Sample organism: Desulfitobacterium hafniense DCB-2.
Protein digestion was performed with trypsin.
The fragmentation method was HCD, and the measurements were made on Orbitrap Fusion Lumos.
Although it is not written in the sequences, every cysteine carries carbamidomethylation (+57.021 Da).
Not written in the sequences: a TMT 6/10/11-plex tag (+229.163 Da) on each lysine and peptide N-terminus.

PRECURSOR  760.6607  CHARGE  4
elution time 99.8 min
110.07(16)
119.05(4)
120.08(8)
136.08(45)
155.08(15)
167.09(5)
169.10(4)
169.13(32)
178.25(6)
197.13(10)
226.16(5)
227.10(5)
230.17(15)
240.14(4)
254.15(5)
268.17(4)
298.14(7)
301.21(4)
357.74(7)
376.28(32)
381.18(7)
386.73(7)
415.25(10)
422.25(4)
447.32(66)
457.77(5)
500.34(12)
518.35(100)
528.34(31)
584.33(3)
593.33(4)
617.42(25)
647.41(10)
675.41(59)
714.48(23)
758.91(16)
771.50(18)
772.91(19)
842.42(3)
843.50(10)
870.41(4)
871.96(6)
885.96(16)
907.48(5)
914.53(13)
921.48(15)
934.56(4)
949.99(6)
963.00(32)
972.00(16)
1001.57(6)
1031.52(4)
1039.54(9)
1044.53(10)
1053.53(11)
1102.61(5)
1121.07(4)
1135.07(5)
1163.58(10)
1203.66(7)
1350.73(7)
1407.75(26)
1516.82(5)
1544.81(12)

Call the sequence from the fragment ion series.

At charge 4+, a precursor m/z of 760.6607 gives a neutral mass of 3038.614 Da.

In the y series, reading runs from the C-terminus and begins at water plus a proton (19.018):
y1 376.28: +357.26 = K(+229.16)
y2 447.32: +71.04 = A
y3 518.35: +71.03 = A
y4 617.42: +99.07 = V
y5 714.48: +97.06 = P
y6 771.50: +57.02 = G
y7 934.56: +163.06 = Y
Last y ion to MH+: 2105.06 = a stretch of undetermined residues

Reading the b ions from the N-terminus, with a proton (1.007) as the start:
b1 301.21: +300.20 = A with the terminal +229.16
b? 415.25: +114.04 = maybe N, or G + G
b? 528.34: +113.09 = L/I
b? 675.41: +147.07 = F
b? 843.50: +168.09 = a gap (could be A + P, in either order)
b? 914.53: +71.03 = A
b? 1001.57: +87.04 = S
b? 1102.61: +101.04 = T
b? 1203.66: +101.05 = T
b? 1350.73: +147.07 = F
b? 1407.75: +57.02 = G
b? 1544.81: +137.06 = H

Across the two ladders, b 1544.81 to the complement of y 934.56: 561.26 = a stretch of undetermined residues

Combined: A[gap 114.04]LF[gap 168.09]ASTTFGH[gap 561.26]YGPVAAK. These steps give only the mass of each gap. Read L as L or I.

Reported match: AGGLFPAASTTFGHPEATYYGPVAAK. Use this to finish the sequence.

GG accounts for the 114.04 gap (calc. 114.043).
PA accounts for the 168.09 gap (calc. 168.090).
PEATY accounts for the 561.26 gap (calc. 561.243).
The peptide's calculated mass is 3038.591 Da.

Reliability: 99%
Assignments:
376.28: y1 +K
447.32: y2 +A
518.35: y3 +A
617.42: y4 +V
714.48: y5 +P
357.74: y5^2
771.50: y6 +G
934.56: y7 +Y
301.21: b1 +A
415.25: b3 +GG
528.34: b4 +L
675.41: b5 +F
843.50: b7 +PA
914.53: b8 +A
1001.57: b9 +S
1102.61: b10 +T
1203.66: b11 +T
1350.73: b12 +F
1407.75: b13 +G
1544.81: b14 +H
772.91: b14^2
885.96: b16^2 +PE
921.48: b17^2 +A
972.00: b18^2 +T
1053.53: b19^2 +Y
1135.07: b20^2 +Y
1163.58: b21^2 +G
500.34: y3-H2O
963.00: b18-H2O^2
1044.53: b19-H2O^2
647.41: a5
1516.82: a14
155.08: int(GP)
169.10: int(PA)
169.13: int(PV-CO)
197.13: int(PV)
227.10: int(PE)
240.14: int(PAA)
254.15: int(GPV)
268.17: int(PVA)
298.14: int(PEA)
110.07: imm(H)
120.08: imm(F)
136.08: imm(Y)
230.17: whole tag